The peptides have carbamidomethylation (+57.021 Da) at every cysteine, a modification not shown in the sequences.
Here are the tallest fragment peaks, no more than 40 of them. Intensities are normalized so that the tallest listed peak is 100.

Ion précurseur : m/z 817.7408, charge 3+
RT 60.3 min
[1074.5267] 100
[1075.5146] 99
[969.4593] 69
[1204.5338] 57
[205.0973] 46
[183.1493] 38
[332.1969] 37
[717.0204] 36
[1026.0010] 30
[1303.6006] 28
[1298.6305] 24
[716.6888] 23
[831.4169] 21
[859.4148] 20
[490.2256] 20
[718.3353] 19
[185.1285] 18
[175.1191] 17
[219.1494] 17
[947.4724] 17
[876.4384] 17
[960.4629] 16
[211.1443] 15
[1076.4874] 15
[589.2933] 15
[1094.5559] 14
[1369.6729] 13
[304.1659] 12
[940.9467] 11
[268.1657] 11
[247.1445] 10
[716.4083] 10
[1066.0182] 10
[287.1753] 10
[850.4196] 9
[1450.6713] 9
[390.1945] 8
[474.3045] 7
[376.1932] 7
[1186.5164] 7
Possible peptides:
- FGVPLGYGGPHAGFFACNQSLVR, probability 99%
PTMs: only the fixed ones | Precursor error: +2.1 ppm | Bonds covered: 13 of 22 | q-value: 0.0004 | Species: Psylliodes chrysocephalus
Assigned peaks: {"y1": 175.1191, "PL-CO internal": 183.1493, "b2": 205.0973, "PL internal": 211.1443, "PLG internal": 268.1657, "b3": 304.1659, "y4": 474.3045, "y6": 716.4083, "y20+++": 716.6888, "y20+++ M+1": 717.0204, "y16++": 859.4148, "y7": 876.4384, "y17++": 940.9467, "y8": 947.4724, "y18++": 969.4593, "y19++": 1026.0010, "y20-NH3++": 1066.0182, "y20++": 1074.5267, "y11": 1298.6305, "y12": 1369.6729}
Probably co-isolated: LAFVEDELEVAEDR/2 at m/z 817.90, with b2 185.1285, b3 332.1969, y4 490.2256, y5 589.2933, y6 718.3353, y7 831.4169, y8 960.4629, y10 1204.5338, y11 1303.6006, y12 1450.6713

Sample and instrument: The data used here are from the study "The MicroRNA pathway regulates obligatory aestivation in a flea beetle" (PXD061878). The biological source of the sample is Psylliodes chrysocephalus. Sample details: material: whole body, adult females (pool of 4). The sample was digested using trypsin. Instrument: Q Exactive (fragmentation by HCD).